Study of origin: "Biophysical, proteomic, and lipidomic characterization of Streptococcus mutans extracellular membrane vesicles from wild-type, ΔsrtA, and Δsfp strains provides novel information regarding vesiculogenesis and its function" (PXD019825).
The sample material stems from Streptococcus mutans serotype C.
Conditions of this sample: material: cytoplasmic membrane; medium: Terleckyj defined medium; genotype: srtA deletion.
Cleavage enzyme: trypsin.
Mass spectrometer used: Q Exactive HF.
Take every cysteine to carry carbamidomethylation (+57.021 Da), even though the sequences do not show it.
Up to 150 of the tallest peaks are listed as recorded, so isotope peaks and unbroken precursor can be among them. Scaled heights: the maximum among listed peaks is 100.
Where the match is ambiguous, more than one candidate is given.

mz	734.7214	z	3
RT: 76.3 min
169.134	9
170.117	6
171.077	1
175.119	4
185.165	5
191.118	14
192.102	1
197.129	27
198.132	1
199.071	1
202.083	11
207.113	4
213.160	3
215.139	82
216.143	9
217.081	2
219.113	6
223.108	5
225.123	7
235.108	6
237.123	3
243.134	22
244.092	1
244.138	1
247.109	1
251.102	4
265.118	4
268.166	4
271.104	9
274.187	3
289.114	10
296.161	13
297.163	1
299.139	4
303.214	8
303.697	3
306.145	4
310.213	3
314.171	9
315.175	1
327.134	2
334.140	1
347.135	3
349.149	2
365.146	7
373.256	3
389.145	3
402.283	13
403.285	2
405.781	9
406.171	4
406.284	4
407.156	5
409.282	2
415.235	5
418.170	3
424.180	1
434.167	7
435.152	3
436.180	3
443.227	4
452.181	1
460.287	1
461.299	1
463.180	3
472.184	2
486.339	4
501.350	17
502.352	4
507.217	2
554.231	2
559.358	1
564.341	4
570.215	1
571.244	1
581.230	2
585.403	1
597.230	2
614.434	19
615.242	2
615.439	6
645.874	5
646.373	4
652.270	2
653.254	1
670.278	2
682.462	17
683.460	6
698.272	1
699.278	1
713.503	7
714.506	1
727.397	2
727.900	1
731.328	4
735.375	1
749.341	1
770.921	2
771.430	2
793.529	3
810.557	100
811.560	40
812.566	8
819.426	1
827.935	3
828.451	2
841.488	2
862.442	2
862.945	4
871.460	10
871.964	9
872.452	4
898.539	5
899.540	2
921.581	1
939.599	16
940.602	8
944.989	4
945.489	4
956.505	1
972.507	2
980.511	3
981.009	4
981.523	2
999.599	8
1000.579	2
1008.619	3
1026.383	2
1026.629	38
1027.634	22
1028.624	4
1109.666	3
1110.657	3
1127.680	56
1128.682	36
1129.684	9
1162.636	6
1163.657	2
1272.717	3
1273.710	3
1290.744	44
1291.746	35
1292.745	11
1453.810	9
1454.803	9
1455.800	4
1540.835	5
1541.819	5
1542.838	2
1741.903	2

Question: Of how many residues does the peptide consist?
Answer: The peptide has 19 residues.

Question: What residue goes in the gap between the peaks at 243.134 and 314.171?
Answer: It works out to 71.037, which fits alanine (A) (residue mass 71.037).

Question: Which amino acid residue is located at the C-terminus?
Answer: Residue: lysine (K).

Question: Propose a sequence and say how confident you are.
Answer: EIAFSNSYYTSEPVLVVRK
Match confidence: 99%

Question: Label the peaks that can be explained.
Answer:
169.134 → PV-CO internal
185.165 → VL-CO internal
191.118 → AF-CO internal
197.129 → PV internal
198.132 → PV internal iso1
199.071 → SE-H2O internal
202.083 → SN internal
207.113 → FS-CO internal
213.160 → VL internal
215.139 → a2
216.143 → a2 iso1
217.081 → SE internal
219.113 → AF internal
223.108 → SY-CO internal
225.123 → b2-H2O
235.108 → FS internal
237.123 → YT-CO internal
243.134 → b2
244.138 → b2 iso1
247.109 → YT-H2O internal
251.102 → SY internal
265.118 → YT internal
271.104 → SNS-H2O internal
289.114 → SNS internal
296.161 → b3-H2O
297.163 → b3-H2O iso1
299.139 → YY-CO internal
303.214 → y2
306.145 → AFS internal
310.213 → PVL internal
314.171 → b3
315.175 → b3 iso1
327.134 → YY internal
347.135 → NSY-H2O internal
349.149 → FSN internal
365.146 → NSY internal
402.283 → y3
403.285 → y3 iso1
405.781 → y7++
406.284 → y7++ iso1
409.282 → PVLV internal
436.180 → FSNS internal
443.227 → b4-H2O
452.181 → SNSY internal
461.299 → y8-H2O++
501.350 → y4
502.352 → y4 iso1
564.341 → y10++
614.434 → y5
615.439 → y5 iso1
645.874 → y11++
646.373 → y11++ iso1
713.503 → y6
714.506 → y6 iso1
749.341 → b7
770.921 → y13++
793.529 → y7-NH3
810.557 → y7
811.560 → y7 iso1
812.566 → y7 iso2
819.426 → y14-NH3++
827.935 → y14++
862.945 → y15-NH3++
871.460 → y15++
871.964 → y15++ iso1
921.581 → y8-H2O
939.599 → y8
940.602 → y8 iso1
944.989 → y16++
945.489 → y16++ iso1
980.511 → y17++
981.009 → y17++ iso1
1008.619 → y9-H2O
1026.629 → y9
1027.634 → y9 iso1
1109.666 → y10-H2O
1110.657 → y10-NH3
1127.680 → y10
1128.682 → y10 iso1
1129.684 → y10 iso2
1273.710 → y11-NH3
1290.744 → y11
1291.746 → y11 iso1
1292.745 → y11 iso2
1453.810 → y12
1454.803 → y12 iso1
1455.800 → y12 iso2
1540.835 → y13
1741.903 → y15

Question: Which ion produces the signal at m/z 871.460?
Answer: The peak at m/z 871.460 is the ion y15++, which here means the last 15 residues (SNSYYTSEPVLVVRK), charge 2+.